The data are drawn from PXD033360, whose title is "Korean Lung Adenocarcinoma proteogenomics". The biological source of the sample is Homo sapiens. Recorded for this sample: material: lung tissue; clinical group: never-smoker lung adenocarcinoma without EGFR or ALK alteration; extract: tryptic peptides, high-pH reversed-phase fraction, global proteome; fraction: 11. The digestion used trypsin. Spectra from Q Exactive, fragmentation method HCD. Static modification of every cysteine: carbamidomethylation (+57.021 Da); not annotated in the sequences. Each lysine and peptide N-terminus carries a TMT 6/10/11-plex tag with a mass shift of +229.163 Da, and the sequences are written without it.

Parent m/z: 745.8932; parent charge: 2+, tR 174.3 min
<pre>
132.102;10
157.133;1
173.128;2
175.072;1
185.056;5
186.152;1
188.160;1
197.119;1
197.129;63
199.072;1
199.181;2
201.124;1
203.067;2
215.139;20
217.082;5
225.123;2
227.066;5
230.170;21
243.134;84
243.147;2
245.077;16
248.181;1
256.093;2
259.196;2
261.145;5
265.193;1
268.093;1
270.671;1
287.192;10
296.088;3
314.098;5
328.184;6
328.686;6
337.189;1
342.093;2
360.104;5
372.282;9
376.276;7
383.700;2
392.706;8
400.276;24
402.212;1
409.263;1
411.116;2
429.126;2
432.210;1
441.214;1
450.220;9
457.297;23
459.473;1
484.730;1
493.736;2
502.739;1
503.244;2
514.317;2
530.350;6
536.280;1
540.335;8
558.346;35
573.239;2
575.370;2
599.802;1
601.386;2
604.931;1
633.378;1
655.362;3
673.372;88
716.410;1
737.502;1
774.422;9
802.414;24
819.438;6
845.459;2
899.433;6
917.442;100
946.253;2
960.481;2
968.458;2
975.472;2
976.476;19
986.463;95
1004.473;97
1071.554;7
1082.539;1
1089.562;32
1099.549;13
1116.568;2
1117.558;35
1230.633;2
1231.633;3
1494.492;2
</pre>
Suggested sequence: GLGTDEDSLIEI
Confidence in the match: 99%
Calculated mass: 1489.7715 Da; Error: +0.3 ppm; Matched intensity: 79%; Bond coverage: 11 of 11; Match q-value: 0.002; Measured neutral mass: 1489.772 Da; Peptide ends: one end was not made by the enzyme; Residues whose order the peaks leave open: none
Interpreted peaks: 132.102: y1, 173.128: int. SL-CO, 175.072: int. DS-CO, 185.056: int. DS-H2O, 199.072: int. TD-H2O, 201.124: int. SL, 203.067: int. DS, 217.082: int. TD, 227.066: int. DE-H2O, 230.170: tag ion, 243.134: y2-H2O, 245.077: int. DE, 259.196: a1, 261.145: y2, 287.192: b1, 342.093: int. DED-H2O, 360.104: int. DED, 372.282: a2, 400.276: b2, 457.297: b3, 530.350: a4, 540.335: b4-H2O, 558.346: b4, 655.362: b5-H2O, 673.372: b5, 774.422: a6, 802.414: b6, 899.433: b7-H2O, 917.442: b7, 976.476: a8, 986.463: b8-H2O, 1004.473: b8, 1089.562: a9, 1099.549: b9-H2O, 1117.558: b9, 1230.633: b10, 1231.633: b10 M+1